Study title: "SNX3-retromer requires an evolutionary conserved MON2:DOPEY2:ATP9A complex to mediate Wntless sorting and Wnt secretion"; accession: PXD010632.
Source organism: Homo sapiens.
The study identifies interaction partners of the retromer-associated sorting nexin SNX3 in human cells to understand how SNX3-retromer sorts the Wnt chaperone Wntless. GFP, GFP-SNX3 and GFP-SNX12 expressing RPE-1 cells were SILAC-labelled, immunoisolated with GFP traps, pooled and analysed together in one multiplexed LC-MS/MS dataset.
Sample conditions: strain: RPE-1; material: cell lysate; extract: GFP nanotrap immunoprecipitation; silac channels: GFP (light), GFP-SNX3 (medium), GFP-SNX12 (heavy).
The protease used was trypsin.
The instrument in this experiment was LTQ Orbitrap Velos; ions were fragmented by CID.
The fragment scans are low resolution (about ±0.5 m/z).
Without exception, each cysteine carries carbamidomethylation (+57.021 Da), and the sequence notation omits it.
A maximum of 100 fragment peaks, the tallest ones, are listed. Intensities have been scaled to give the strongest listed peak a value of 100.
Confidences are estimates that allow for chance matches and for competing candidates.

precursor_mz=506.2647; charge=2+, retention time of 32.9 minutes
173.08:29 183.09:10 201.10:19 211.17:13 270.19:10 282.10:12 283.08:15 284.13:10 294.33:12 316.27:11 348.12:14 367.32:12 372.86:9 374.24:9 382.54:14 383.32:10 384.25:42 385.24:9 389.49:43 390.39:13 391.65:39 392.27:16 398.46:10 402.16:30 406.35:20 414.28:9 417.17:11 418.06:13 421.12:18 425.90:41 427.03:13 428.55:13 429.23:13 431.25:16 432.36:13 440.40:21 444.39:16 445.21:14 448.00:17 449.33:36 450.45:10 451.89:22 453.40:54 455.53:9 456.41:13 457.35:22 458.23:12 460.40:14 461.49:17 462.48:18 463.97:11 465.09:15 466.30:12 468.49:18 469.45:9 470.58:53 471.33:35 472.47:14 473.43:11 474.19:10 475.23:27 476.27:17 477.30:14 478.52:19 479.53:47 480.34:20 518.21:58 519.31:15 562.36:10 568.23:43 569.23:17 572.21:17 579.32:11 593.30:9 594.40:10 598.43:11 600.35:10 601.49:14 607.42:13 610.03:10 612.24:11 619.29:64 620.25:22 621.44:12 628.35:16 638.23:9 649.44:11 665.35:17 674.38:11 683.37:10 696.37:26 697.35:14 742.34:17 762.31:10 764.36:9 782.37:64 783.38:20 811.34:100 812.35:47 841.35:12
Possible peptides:
- SLDQAINDK(+8): high
Mods: a heavy SILAC label on K9; Formula: C35[13C]6H70N10[15N]2O17; Calculated mass: 1010.5124 Da; Error: +2.4 ppm; Matched intensity: 21%; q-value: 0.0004; Protein match: Structural maintenance of chromosomes protein 3 (SMC3, Q9UQE7); Location: 401-409
Fragment annotation: 270.19 y2, 384.25 y3, 568.23 y5, 696.37 y6, 811.34 y7, 201.10 b2, 316.27 b3, 628.35 b6, 742.34 b7, 183.09 b2-18, 173.08 a2, 385.24 y3 isotope, 569.23 y5 isotope, 697.35 y6 isotope, 812.35 y7 isotope